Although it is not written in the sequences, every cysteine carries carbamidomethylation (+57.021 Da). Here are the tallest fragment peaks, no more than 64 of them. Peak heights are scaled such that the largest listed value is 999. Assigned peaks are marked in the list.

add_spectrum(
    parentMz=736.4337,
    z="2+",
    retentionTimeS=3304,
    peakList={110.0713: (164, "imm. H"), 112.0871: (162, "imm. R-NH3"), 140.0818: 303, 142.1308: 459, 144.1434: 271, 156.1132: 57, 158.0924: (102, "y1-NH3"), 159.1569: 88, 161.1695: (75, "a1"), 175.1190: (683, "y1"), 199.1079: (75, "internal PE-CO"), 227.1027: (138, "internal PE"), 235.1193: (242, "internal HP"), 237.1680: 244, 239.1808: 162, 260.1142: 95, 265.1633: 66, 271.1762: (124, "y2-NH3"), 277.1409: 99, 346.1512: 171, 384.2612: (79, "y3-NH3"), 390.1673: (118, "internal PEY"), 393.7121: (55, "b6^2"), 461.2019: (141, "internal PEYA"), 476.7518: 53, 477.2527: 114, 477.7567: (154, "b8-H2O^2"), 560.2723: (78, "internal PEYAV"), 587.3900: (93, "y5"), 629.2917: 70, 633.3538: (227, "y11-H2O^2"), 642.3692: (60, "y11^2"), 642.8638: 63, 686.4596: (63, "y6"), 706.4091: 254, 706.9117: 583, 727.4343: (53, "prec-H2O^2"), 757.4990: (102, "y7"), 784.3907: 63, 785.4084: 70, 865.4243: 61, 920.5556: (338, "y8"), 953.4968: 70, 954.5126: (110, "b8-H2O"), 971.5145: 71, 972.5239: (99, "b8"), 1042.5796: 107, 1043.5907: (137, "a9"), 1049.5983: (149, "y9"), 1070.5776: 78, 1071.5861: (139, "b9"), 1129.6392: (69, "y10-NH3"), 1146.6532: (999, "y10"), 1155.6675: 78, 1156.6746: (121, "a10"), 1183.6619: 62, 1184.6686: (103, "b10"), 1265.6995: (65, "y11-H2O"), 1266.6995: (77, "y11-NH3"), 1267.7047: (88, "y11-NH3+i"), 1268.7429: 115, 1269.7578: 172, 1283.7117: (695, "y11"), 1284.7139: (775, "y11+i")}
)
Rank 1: [Dimethyl:2H(4)]-RHPEYAVSVLLR [90%]
PTMs: a deuterated dimethyl label on the N-terminus; Chemical formula: C67H106[2H]4N20O17; Calculated mass: 1470.8609 Da; Matched intensity: 63%; Bond coverage: 11 of 11; Organism: Bos taurus

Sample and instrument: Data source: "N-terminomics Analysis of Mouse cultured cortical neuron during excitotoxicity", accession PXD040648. organism=Mus musculus. Sample details: strain: C57BL/6; material: primary cortical neurons (embryonic, 7 days in vitro); medium: neurobasal medium with B27; extract: N-terminal peptide enrichment (TAILS); fraction: fraction 2. Enzyme: trypsin. Instrument: LTQ Orbitrap (fragmentation by HCD).